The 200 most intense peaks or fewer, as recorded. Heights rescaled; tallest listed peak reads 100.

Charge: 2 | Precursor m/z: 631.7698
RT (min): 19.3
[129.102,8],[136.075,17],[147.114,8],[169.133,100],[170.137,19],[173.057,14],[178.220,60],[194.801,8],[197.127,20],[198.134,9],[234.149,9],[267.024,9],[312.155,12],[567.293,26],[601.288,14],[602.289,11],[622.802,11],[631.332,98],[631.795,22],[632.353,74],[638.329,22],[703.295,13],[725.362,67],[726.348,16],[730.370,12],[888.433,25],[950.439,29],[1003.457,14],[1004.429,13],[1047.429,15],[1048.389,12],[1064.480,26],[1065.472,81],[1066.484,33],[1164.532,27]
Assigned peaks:
| m/z | ion |
|---|---|
| 725.36 | y7 |
| 567.29 | y5 |
| 888.43 | y8 |
| 638.33 | y6 |
| 136.08 | imm(Y) |
| 173.06 | b2 |
| 1003.46 | y9 |
Sequence: DGSDYSASSFAR
Confidence in the match: near certain
PTMs: none
Mass error: +3.1 ppm
Matched intensity: 19%
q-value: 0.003

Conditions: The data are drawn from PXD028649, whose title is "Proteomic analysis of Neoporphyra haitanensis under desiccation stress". Sample: Pyropia haitanensis. Sample conditions: material: thalli; treatment: hydrated (control). Proteins were proteolysed with trypsin. Acquisition: HCD on Orbitrap Fusion Lumos.